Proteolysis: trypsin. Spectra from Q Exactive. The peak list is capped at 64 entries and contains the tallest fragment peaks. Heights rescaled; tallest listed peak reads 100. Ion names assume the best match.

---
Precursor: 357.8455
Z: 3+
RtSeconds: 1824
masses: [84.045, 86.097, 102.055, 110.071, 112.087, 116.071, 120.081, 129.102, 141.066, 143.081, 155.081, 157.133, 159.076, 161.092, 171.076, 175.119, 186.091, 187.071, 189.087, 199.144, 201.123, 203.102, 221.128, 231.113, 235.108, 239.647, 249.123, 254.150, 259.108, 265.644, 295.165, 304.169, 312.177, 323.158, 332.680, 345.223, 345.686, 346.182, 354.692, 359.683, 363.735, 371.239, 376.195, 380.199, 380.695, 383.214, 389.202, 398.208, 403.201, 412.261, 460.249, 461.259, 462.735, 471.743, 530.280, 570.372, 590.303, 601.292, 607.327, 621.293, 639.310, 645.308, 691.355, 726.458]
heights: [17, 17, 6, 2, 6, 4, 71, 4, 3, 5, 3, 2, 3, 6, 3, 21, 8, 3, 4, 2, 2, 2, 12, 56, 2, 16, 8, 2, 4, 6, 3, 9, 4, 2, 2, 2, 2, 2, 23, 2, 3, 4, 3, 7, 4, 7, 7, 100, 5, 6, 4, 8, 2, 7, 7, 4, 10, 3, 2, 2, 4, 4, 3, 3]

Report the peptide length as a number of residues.
The peptide has 8 residues.

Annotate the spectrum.
175.119: y1, 239.647: y3^2, 607.327: y4, 304.169: y4^2, 354.692: y5^2, 398.208: y6^2, 471.743: y7^2, 461.259: y3-NH3, 590.303: y4-NH3, 295.165: y4-H2O^2, 691.355: y5-NH3, 345.686: y5-H2O^2, 346.182: y5-NH3^2, 389.202: y6-H2O^2, 462.735: y7-H2O^2, 259.108: b2-H2O, 102.055: a1, 249.123: a2, 161.092: internal-ST-CO, 171.076: internal-ST-H2O, 189.087: internal-ST, 235.108: internal-FS, 84.045: imm. E-H2O, 112.087: imm. R-NH3, 120.081: imm. F

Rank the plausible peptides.
EFSTEFRR (secure, 99%)

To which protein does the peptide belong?
histidine kinase (RAM_07475, A0A9R0NSU0), residues 116 to 123.